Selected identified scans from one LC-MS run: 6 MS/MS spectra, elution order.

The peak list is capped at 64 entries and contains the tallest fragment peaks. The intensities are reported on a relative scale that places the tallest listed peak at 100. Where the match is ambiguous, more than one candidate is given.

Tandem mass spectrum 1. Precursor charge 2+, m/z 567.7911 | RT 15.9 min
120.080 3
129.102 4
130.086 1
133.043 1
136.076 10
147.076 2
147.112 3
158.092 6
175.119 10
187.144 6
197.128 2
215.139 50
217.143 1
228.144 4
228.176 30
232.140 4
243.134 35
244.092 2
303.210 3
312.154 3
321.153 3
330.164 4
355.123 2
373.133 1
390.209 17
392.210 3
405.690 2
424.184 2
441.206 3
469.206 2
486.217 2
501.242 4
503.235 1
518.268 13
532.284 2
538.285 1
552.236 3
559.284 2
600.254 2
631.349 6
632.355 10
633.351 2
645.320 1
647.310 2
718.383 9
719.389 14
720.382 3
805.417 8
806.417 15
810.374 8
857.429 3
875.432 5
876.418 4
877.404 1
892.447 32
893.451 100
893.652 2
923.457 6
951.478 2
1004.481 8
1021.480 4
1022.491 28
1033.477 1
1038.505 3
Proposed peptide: IESSSLQGTGR, 0.99
Peak annotations: 175.119: y1 | 232.140: y2 | 390.209: y4 | 518.268: y5 | 631.349: y6 | 718.383: y7 | 805.417: y8 | 892.447: y9 | 1021.480: y10 | 243.134: b2 | 330.164: b3 | 158.092: y1-NH3 | 501.242: y5-NH3 | 875.432: y9-NH3 | 312.154: b3-H2O | 486.217: b5-H2O | 215.139: a2 | 559.284: parent-NH3 2+

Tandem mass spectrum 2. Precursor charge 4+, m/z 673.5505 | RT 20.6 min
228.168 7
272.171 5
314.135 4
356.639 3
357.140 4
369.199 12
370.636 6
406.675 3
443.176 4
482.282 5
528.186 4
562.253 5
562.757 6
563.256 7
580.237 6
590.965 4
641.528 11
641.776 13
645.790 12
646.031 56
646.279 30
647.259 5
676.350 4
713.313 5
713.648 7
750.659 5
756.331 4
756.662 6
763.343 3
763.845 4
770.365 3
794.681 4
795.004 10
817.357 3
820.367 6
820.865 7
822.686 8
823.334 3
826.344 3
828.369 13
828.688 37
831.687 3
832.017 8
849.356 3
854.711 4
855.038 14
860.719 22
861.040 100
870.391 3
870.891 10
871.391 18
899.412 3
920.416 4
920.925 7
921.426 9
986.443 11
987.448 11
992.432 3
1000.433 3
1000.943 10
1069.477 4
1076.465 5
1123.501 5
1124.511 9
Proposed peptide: IPTDEHC(+57.02)VTNC(+57.02)QLHSEC(+57.02)QIGHR, 0.90
Peak annotations: 369.199: y3 | 482.282: y4 | 770.365: y6 | 899.412: y7 | 986.443: y8 | 1123.501: y9 | 562.253: y9 2+ | 870.391: y14 2+ | 562.757: y9 2+ M+1 | 563.256: y9 2+ M+2 | 987.448: y8 M+1

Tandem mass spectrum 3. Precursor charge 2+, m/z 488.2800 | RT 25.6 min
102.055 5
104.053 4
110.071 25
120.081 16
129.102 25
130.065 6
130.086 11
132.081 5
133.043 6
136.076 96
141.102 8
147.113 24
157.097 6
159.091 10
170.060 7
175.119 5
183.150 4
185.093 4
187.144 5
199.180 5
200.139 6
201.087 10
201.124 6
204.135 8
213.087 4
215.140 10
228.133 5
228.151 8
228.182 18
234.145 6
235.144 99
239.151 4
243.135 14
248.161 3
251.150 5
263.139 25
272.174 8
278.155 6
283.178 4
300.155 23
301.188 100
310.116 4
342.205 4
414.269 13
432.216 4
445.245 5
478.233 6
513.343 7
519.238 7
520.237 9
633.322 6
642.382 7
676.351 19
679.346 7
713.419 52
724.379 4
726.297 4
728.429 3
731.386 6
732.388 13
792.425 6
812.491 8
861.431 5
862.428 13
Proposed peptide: YVAEVLPGK, 0.99
Peak annotations: 147.113: y1 | 204.135: y2 | 301.188: y3 | 414.269: y4 | 513.343: y5 | 642.382: y6 | 713.419: y7 | 812.491: y8 | 263.139: b2 | 129.102: y1-H2O | 130.086: y1-NH3 | 283.178: y3-H2O | 235.144: a2 | 201.087: internal-AE | 300.155: internal-VAE | 342.205: internal-EVL | 102.055: immonium E | 136.076: immonium Y

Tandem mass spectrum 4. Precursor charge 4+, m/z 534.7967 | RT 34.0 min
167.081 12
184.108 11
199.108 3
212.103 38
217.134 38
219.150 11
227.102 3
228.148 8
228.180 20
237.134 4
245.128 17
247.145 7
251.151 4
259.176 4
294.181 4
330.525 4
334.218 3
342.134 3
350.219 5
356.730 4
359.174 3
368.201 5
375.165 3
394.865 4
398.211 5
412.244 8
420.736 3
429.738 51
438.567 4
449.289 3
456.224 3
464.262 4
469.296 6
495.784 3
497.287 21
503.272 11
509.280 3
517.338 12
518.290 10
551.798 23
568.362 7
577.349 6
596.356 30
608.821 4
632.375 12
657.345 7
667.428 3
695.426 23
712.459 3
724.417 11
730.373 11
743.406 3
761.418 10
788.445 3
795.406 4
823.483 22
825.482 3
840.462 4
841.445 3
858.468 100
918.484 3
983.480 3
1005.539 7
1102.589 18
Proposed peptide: VFLHVVQPNPFPEDTLRK, 0.99
Peak annotations: 259.176: y4 2+ | 632.375: y5 | 761.418: y6 | 858.468: y7 | 429.738: y7 2+ | 1005.539: y8 | 503.272: y8 2+ | 1102.589: y9 | 551.798: y9 2+ | 368.201: y9 3+ | 608.821: y10 2+ | 657.345: y11 2+ | 438.567: y11 3+ | 247.145: b2 | 497.287: b4 | 596.356: b5 | 695.426: b6 | 823.483: b7 | 412.244: b7 2+ | 743.406: y6-H2O | 840.462: y7-H2O | 841.445: y7-NH3 | 420.736: y7-H2O 2+ | 509.280: b9-NH3 2+ | 219.150: a2 | 469.296: a4 | 568.362: a5 | 667.428: a6 | 184.108: internal-PN-CO | 199.108: internal-PE-CO | 212.103: internal-PN | 217.134: internal-PF-CO | 227.102: internal-PE | 237.134: internal-HV | 245.128: internal-PF | 251.151: internal-LH | 350.219: internal-LHV | 359.174: internal-NPF | 449.289: internal-LHVV | 456.224: internal-PNPF | 464.262: internal-HVVQ

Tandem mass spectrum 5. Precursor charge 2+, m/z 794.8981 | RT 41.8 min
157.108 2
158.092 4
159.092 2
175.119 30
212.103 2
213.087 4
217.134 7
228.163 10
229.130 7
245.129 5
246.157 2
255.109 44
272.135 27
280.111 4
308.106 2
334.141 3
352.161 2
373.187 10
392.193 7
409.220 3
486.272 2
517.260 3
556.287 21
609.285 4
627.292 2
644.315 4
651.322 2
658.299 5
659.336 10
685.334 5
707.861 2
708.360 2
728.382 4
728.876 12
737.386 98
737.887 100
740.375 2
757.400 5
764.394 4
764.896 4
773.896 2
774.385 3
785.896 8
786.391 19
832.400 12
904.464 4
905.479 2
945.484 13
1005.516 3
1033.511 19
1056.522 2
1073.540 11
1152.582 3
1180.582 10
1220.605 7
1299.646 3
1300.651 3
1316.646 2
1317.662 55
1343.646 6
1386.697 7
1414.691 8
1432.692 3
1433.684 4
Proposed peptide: DRPFQLFEFYAR, 0.99
Peak annotations: 175.119: y1 | 246.157: y2 | 409.220: y3 | 556.287: y4 | 685.334: y5 | 832.400: y6 | 945.484: y7 | 1073.540: y8 | 1220.605: y9 | 1317.662: y10 | 659.336: y10 2+ | 737.386: y11 2+ | 272.135: b2 | 644.315: b5 | 757.400: b6 | 904.464: b7 | 1033.511: b8 | 517.260: b8 2+ | 1180.582: b9 | 1343.646: b10 | 1414.691: b11 | 157.108: y1-H2O | 158.092: y1-NH3 | 229.130: y2-NH3 | 392.193: y3-NH3 | 1056.522: y8-NH3 | 1299.646: y10-H2O | 1300.651: y10-NH3 | 728.382: y11-H2O 2+ | 728.876: y11-NH3 2+ | 255.109: b2-NH3 | 352.161: b3-NH3 | 627.292: b5-NH3 | 740.375: b6-NH3 | 1005.516: a8 | 1152.582: a9 | 785.896: parent-H2O 2+ | 786.391: parent-NH3 2+ | 217.134: internal-PF-CO | 245.129: internal-PF | 373.187: internal-PFQ | 486.272: internal-PFQL | 737.887: y11 2+ M+1

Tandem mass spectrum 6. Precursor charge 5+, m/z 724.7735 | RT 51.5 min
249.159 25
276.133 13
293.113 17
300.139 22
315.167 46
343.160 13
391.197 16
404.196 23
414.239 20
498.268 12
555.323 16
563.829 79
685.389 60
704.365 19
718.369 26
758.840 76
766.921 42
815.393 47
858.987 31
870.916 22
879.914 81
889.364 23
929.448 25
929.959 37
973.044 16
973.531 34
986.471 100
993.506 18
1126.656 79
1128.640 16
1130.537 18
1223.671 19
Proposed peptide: LYNLDVFQYELYNPMALYGSVPVLLAHSPHR, 0.90
Peak annotations: 704.365: y6 | 1126.656: y10 | 563.829: y10 2+ | 685.389: y13 2+ | 766.921: y14 2+ | 858.987: y16 2+ | 973.044: y18 2+ | 391.197: b3 | 718.369: b6 | 993.506: b8 | 555.323: y10-NH3 2+ | 249.159: a2 | 300.139: internal-PMA | 343.160: internal-NLD

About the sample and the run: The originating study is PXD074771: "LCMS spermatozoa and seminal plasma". The sample was taken from Equus caballus. Recorded for this sample: material: seminal plasma. Digest: trypsin. Fragmentation: HCD; instrument: Q Exactive HF.